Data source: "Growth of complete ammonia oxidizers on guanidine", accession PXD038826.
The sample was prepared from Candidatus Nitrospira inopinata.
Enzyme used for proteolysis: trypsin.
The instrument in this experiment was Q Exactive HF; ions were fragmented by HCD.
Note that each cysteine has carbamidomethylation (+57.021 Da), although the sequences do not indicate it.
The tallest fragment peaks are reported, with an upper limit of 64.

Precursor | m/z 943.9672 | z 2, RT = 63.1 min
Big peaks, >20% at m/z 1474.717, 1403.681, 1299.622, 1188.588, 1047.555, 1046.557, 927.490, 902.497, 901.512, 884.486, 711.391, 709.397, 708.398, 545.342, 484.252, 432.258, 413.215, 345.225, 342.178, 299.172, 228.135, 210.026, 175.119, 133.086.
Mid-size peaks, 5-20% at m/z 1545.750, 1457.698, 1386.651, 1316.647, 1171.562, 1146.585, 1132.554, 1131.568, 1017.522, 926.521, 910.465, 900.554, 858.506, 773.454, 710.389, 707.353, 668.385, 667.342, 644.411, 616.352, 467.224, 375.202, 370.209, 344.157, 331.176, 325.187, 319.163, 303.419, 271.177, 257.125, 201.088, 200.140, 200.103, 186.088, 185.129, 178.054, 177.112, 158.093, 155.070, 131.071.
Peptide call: (carb)-AINAASQGNDEEVLSGLR
Match confidence: 85%
Elemental formula: C76H127N25O31
Monoisotopic mass: 1885.9130 Da
Share of listed intensity explained: 60%
Cleavages seen: 15 of 17
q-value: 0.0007
Protein's organism: Candidatus Nitrospira
Precursor neutral mass: 1885.920 Da
Peak identities: 175.119 is y1, 345.225 is y3, 432.258 is y4, 545.342 is y5, 644.411 is y6, 773.454 is y7, 902.497 is y8, 1017.522 is y9, 1131.568 is y10, 1188.588 is y11, 1316.647 is y12, 1403.681 is y13, 1474.717 is y14, 1545.750 is y15, 228.135 is b2, 342.178 is b3, 413.215 is b4, 484.252 is b5, 158.093 is y1-NH3, 271.177 is y2-NH3, 884.486 is y8-H2O, 1171.562 is y11-NH3, 1299.622 is y12-NH3, 1386.651 is y13-NH3, 1457.698 is y14-NH3, 467.224 is b5-NH3, 200.140 is a2, 186.088 is internal-NA, 257.125 is internal-NAA, 299.172 is internal-INA, 344.157 is internal-NAAS, 370.209 is internal-INAA